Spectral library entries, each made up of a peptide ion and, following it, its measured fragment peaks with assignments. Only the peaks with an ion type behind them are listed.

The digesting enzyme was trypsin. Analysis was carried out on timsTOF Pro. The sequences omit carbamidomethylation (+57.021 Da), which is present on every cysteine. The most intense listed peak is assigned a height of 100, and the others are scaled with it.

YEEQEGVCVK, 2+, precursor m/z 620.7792
MZ=265.116, relInt=100, label=a2
MZ=406.211, relInt=73, label=y3
MZ=422.154, relInt=42, label=b3
MZ=505.284, relInt=19, label=y4
MZ=562.302, relInt=52, label=y5
MZ=691.347, relInt=76, label=y6
MZ=802.368, relInt=38, label=y7-NH3
MZ=819.400, relInt=46, label=y7
MZ=948.442, relInt=85, label=y8
MZ=1077.488, relInt=51, label=y9
Reliability: 99%

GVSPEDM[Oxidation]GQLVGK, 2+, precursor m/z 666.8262
MZ=579.773, relInt=9, label=y11-H2O++
MZ=601.369, relInt=12, label=y6
MZ=674.245, relInt=11, label=internal-PEDM[Oxidation]GQ
MZ=748.399, relInt=13, label=y7
MZ=863.429, relInt=6, label=y8
MZ=928.470, relInt=9, label=y9-CH4SO
MZ=992.465, relInt=10, label=y9
MZ=1012.432, relInt=4, label=b10-H2O
MZ=1025.528, relInt=7, label=y10-CH4SO
MZ=1071.522, relInt=8, label=y10-H2O
MZ=1089.522, relInt=100, label=y10
MZ=1176.554, relInt=39, label=y11
Reliability: 99%

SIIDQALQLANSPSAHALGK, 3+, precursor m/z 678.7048
MZ=315.127, relInt=14, label=internal-DQA
MZ=388.249, relInt=16, label=y4
MZ=428.211, relInt=17, label=internal-IDQA
MZ=525.310, relInt=26, label=y5
MZ=596.345, relInt=16, label=y6
MZ=683.382, relInt=12, label=y7
MZ=780.433, relInt=100, label=y8
MZ=794.933, relInt=15, label=y16-NH3++
MZ=867.466, relInt=49, label=y9
MZ=964.491, relInt=16, label=y10-NH3
MZ=981.507, relInt=74, label=y10
MZ=1052.542, relInt=48, label=y11
MZ=1165.631, relInt=17, label=y12
MZ=1275.669, relInt=16, label=y13-H2O
MZ=1605.874, relInt=18, label=y16
MZ=1703.881, relInt=16, label=y17-NH3
MZ=1720.898, relInt=42, label=y17
MZ=1816.957, relInt=15, label=y18-NH3
Reliability: 99%

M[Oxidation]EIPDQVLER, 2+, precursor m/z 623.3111
MZ=213.084, relInt=2, label=b2-CH4SO
MZ=277.082, relInt=8, label=b2
MZ=326.170, relInt=8, label=b3-CH4SO
MZ=390.167, relInt=13, label=b3
MZ=400.214, relInt=3, label=y3-NH3
MZ=516.312, relInt=5, label=y4
MZ=553.295, relInt=3, label=internal-PDQVL
MZ=627.340, relInt=2, label=y5-NH3
MZ=644.370, relInt=14, label=y5
MZ=759.401, relInt=6, label=y6
MZ=856.450, relInt=100, label=y7
MZ=969.541, relInt=9, label=y8
Reliability: 99%

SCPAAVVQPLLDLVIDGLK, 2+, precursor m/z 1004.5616
MZ=220.073, relInt=13, label=a2
MZ=339.204, relInt=13, label=internal-QPL
MZ=345.124, relInt=13, label=b3
MZ=416.161, relInt=13, label=b4
MZ=432.242, relInt=28, label=y4
MZ=459.203, relInt=15, label=a5
MZ=469.181, relInt=17, label=b5-H2O
MZ=487.195, relInt=18, label=b5
MZ=586.263, relInt=97, label=b6
MZ=685.333, relInt=34, label=b7
MZ=985.588, relInt=13, label=y9
MZ=1195.731, relInt=63, label=y11
MZ=1761.063, relInt=100, label=y17
MZ=2008.121, relInt=41, label=parent
Reliability: 99%